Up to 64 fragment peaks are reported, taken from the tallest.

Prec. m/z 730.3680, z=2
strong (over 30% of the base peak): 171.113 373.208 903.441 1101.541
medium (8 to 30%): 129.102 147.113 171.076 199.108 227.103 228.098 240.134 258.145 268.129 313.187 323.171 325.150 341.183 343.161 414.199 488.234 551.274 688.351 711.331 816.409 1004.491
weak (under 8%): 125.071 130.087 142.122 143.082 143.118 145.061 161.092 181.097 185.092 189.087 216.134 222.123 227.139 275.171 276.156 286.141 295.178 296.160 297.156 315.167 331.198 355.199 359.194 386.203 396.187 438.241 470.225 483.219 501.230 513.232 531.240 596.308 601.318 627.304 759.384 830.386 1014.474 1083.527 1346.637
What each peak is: y1-H2O = 129.102, y1-NH3 = 130.087, a2 = 143.118, int(GS) = 145.061, y1 = 147.113, int(ST-CO) = 161.092, int(ST-H2O) = 171.076, b2 = 171.113, int(TP-H2O) = 181.097, int(ST) = 189.087, int(TP) = 199.108, int(PE) = 227.103, b3-H2O = 240.134, b3 = 258.145, int(STP-H2O) = 268.129, y2 = 276.156, int(STP) = 286.141, a4 = 331.198, b4-H2O = 341.183, int(GSTP) = 343.161, y3-H2O = 355.199, b4 = 359.194, y3 = 373.208, int(PTSGA) = 414.199, y4-H2O = 470.225, y4 = 488.234, int(PTSGAS) = 501.230, y11^2+ = 551.274, y5 = 601.318, y6 = 688.351, y7 = 759.384, y8 = 816.409, y9 = 903.441, y10 = 1004.491, y11-H2O = 1083.527, y11 = 1101.541, y14 = 1346.637
Proposed sequence: LGSTPTSGASIDPEK (prob. 99%)
Modifications: none | Molecular formula: C61H102N16O25 | Calculated monoisotopic mass: 1458.7202 Da | Precursor error: +0.9 ppm | Share of listed intensity explained: 80% | Precursor neutral mass: 1458.721 Da | Stretches of unproven order: none

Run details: Sample conditions: run type: standard. Ion dissociation was performed by HCD. The sample consists of synthetic peptides.